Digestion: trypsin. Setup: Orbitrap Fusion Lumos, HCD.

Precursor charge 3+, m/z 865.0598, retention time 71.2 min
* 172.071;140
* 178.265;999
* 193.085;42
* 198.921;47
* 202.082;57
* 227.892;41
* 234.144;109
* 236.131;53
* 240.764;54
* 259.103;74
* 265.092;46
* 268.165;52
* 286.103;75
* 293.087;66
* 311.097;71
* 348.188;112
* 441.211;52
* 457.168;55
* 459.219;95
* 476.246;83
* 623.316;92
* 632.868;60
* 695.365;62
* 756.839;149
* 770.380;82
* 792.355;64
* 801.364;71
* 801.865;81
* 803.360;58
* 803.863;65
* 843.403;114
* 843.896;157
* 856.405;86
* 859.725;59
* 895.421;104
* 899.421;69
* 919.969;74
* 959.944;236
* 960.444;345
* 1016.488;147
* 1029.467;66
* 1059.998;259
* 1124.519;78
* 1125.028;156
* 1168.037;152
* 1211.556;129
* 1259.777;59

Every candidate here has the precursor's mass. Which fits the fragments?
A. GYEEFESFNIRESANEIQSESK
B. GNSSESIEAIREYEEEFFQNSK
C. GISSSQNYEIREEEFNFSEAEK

Best fit: B

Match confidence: very strong, 99%
Assigned peaks: 172.071 = b(2); 234.144 = y(2); 259.103 = b(3); 348.188 = y(3); 441.211 = y(7)-H2O++; 457.168 = b(5)-H2O; 459.219 = y(4)-NH3; 476.246 = y(4); 623.316 = y(5); 770.380 = y(6); 803.360 = y(12)++; 803.863 = y(12)++ isotope; 895.421 = y(14)++; 899.421 = y(7); 959.944 = y(15)++; 960.444 = y(15)++ isotope; 1016.488 = y(16)++; 1059.998 = y(17)++; 1124.519 = y(18)++; 1125.028 = y(18)++ isotope; 1168.037 = y(19)++; 1211.556 = y(20)++